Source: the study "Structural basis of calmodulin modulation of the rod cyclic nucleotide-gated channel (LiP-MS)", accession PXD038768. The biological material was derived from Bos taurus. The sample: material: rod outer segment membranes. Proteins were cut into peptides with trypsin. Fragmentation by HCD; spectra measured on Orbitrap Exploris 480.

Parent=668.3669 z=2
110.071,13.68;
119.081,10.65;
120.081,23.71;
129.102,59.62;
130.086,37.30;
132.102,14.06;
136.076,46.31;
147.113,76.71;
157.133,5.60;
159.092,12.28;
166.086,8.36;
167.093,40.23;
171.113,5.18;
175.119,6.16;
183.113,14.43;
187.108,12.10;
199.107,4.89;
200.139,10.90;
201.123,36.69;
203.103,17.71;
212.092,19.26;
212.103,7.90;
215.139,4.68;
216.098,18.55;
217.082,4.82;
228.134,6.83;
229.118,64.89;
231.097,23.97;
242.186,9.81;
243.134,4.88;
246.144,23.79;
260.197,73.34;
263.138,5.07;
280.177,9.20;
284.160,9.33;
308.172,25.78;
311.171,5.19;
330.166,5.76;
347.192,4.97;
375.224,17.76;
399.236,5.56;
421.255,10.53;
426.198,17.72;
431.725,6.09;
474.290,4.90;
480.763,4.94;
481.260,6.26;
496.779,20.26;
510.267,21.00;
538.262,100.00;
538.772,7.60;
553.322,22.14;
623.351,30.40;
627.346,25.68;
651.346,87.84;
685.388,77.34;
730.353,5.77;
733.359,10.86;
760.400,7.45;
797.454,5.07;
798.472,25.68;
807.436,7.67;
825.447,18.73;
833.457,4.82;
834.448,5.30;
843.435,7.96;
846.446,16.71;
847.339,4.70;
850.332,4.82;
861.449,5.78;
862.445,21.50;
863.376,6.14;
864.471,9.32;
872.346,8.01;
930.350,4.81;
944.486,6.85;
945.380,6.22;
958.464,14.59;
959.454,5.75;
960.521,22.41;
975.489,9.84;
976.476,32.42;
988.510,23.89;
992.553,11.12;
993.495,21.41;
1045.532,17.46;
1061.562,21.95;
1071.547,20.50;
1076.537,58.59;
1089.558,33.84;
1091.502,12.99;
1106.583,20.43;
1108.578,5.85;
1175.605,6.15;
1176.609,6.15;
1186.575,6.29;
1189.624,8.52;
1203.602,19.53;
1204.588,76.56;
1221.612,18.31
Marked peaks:
y1 +K: 147.113
y2 +L: 260.197
y3 +D: 375.224
y4 +V: 474.290
y6 +PN: 685.388
y7 +I: 798.472
y8 +H[+57.0215]: 992.553
y8 2+: 496.779
y9 2+ +L: 553.322
b2 +TE: 231.097
b4 +LH[+57.0215]: 538.262
b5 +I: 651.346
b7 +PN: 862.445
b7 2+: 431.725
b8 2+ +V: 481.260
b9 +D: 1076.537
b9 2+: 538.772
b10 +L: 1189.624
y1-H2O: 129.102
y1-NH3: 130.086
y2-H2O: 242.186
b8-NH3: 944.486
a2: 203.103
a4: 510.267
a5: 623.351
a7: 834.448
int PNV: 311.171
int LH[+57.0215]I: 421.255
int PNVD: 426.198
imm H: 110.071
Candidate: TELH[+57.0215]IPNVDLK [0.90]
PTMs: carbamidomethylation on H4 | Monoisotopic mass: 1334.7194 Da | Precursor mass error: -0.1 ppm | Matched intensity: 46% | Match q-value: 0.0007 | Protein match: Basigin (BSG, A0AAA9SSZ2) | Location: 216-226